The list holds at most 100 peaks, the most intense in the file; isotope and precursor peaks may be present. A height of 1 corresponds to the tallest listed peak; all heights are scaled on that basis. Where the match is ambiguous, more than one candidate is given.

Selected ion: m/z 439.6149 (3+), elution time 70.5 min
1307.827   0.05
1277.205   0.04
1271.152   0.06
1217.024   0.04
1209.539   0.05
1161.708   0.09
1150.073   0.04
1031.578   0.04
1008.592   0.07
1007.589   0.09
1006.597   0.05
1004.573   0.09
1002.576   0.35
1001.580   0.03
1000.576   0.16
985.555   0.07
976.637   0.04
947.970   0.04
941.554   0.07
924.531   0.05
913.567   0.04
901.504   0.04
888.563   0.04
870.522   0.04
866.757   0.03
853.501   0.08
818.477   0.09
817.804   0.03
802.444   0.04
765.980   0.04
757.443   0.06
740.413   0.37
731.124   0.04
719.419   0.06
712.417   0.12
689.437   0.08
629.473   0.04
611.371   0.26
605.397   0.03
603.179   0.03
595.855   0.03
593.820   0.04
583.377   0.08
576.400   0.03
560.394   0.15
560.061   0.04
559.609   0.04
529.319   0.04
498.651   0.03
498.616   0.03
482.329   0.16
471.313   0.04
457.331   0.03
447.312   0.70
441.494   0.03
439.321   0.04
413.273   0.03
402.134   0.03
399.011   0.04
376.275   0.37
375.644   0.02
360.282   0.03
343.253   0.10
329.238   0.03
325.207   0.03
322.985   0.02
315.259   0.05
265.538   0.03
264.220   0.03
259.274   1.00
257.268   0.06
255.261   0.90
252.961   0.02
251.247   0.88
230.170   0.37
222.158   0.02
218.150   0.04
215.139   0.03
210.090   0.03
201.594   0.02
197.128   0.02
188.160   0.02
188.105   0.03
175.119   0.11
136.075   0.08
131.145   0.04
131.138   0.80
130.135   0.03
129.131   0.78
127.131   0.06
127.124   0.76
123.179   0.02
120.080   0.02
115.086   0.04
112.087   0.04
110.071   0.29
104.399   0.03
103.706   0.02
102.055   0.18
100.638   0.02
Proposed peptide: [TMT6plex]-LREEIAK[TMT6plex], 98%
Modifications: a TMT 6/10/11-plex tag on the N-terminus and a TMT 6/10/11-plex tag on K7
Molecular formula: C53[13C]8H107N13[15N]2O16
Calculated mass: 1315.8229 Da
Precursor error: -0.0 ppm
Intensity explained: 47%
Bonds covered: 6 of 6
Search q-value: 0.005
Precursor neutral mass: 1315.823 Da
Stretches of unproven order: none
Identified fragments: 376.275: y1, 447.312: y2, 560.394: y3, 689.437: y4, 818.477: y5, 343.253: b1, 757.443: b4, 870.522: b5, 941.554: b6, 482.329: b2-NH3, 611.371: b3-NH3, 740.413: b4-NH3, 853.501: b5-NH3, 924.531: b6-NH3, 315.259: a1, 913.567: a6, 102.055: immonium E, 112.087: immonium R-NH3, 230.170: cleaved tag, 127.124: reporter, 127.131: reporter, 129.131: reporter, 130.135: reporter, 131.138: reporter, 131.145: reporter

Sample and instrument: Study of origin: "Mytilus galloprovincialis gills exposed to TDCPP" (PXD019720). Sample origin: Mytilus galloprovincialis. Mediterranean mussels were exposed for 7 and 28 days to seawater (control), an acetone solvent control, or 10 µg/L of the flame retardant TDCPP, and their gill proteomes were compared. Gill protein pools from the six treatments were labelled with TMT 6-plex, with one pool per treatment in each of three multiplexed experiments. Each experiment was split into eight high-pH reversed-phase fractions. Sample details: run type: fraction series; material: gills; mixed conditions: control, solvent control (acetone) and TDCPP 10 µg/L at 7 and 28 days; extract: high pH reversed-phase peptide fraction; fraction: fraction 4. Digestion enzyme: trypsin. The measurements were made on LTQ Orbitrap Elite.